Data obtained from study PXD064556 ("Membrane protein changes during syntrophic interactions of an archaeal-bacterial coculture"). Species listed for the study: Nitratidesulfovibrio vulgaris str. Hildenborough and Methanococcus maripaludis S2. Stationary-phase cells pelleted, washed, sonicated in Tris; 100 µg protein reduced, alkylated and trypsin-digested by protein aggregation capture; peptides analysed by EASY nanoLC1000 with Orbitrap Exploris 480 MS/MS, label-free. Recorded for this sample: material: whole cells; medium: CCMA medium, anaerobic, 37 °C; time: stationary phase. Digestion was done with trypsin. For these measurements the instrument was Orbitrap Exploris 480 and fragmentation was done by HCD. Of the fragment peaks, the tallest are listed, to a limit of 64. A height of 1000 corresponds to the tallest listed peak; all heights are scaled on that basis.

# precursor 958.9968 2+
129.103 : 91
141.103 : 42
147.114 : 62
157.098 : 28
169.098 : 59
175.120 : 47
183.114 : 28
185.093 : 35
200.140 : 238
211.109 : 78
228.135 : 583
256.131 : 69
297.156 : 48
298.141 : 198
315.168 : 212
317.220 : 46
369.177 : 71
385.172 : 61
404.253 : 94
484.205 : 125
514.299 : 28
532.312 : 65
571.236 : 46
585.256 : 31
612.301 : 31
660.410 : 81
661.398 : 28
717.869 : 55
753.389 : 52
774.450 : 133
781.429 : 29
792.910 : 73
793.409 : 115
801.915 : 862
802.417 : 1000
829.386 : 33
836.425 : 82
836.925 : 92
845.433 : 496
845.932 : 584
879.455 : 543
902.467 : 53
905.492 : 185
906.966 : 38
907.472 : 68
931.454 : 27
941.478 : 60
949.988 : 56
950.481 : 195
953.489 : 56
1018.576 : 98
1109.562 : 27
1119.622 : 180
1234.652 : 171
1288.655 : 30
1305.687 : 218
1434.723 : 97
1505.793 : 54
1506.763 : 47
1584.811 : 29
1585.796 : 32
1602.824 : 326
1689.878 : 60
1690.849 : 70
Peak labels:
  147.114 y1
  317.220 y3
  404.253 y4
  532.312 y5
  660.410 y6
  774.450 y7
  905.492 y8
  1018.576 y9
  1119.622 y10
  1234.652 y11
  1305.687 y12
  1434.723 y13
  717.869 y13^2+
  753.389 y14^2+
  1602.824 y15
  801.915 y15^2+
  845.433 y16^2+
  228.135 b2
  315.168 b3
  612.301 b6
  129.103 y1-H2O
  514.299 y5-H2O
  1288.655 y12-NH3
  1584.811 y15-H2O
  1585.796 y15-NH3
  792.910 y15-H2O^2+
  793.409 y15-NH3^2+
  836.425 y16-H2O^2+
  836.925 y16-NH3^2+
  211.109 b2-NH3
  297.156 b3-H2O
  298.141 b3-NH3
  200.140 a2
  949.988 precursor-H2O^2+
  950.481 precursor-NH3^2+
  141.103 int PA-CO
  157.098 int SP-CO
  169.098 int PA
  185.093 int SP
  256.131 int SPA
  369.177 int PAEA
  385.172 int SPAE
  484.205 int PAEAD
  585.256 int PAEADT
  802.417 y15^2+ 13C
  845.932 y16^2+ 13C
Proposed sequence: NLSPAEADTLMNKQSGLK, high
PTMs: none | Chemical formula: C80H137N23O29S | Calculated mass: 1915.9673 Da | Mass error: +6.1 ppm | Explained intensity: 85% | Protein: Acetate kinase (ackA, Q726S6) | Taxon: Nitratidesulfovibrio vulgaris | Residues whose order the peaks leave open: N1-L2, G16-L17